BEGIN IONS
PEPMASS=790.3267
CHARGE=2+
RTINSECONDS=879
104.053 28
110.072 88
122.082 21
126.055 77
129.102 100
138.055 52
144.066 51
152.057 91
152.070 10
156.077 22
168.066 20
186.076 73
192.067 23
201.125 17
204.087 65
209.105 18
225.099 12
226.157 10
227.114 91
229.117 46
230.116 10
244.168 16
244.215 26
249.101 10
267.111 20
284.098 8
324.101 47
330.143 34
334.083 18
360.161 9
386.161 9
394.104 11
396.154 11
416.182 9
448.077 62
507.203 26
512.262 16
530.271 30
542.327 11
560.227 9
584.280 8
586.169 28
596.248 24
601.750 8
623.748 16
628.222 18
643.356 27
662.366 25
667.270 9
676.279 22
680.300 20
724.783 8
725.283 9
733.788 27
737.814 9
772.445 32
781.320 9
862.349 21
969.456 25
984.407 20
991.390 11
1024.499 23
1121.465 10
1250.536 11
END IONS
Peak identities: 110.072 -> Imm-H, 229.117 -> b2, 330.143 -> y3, 104.053 -> Imm-M, 733.788 -> y12²⁺, 596.248 -> y5, 676.279 -> y11²⁺, 862.349 -> y7, 984.407 -> b8, 201.125 -> a2, 1250.536 -> b10, 991.390 -> y8, 396.154 -> EHE internal, 1121.465 -> b9, 725.283 -> y6, 781.320 -> parent-H2O²⁺, 360.161 -> b3, 667.270 -> y11-H2O²⁺, 737.814 -> b12²⁺, 560.227 -> y9²⁺, 601.750 -> y10-H2O²⁺, 724.783 -> y12-H2O²⁺
Proposed sequence: IDMTQEHEHEHSS
Match probability: 0.99
Modified residues: none
Chemical formula: C63H94N20O26S
Theoretical neutral mass: 1578.6369 Da
Error: +1.2 ppm
Intensity explained: 26%
Bonds covered: 11 of 12
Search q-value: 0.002
Neutral mass: 1578.639 Da

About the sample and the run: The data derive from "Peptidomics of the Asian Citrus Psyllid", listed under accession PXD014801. The sample is from Diaphorina citri. There was no protease digestion in this experiment. The experiment used Orbitrap Fusion Lumos as its mass spectrometer.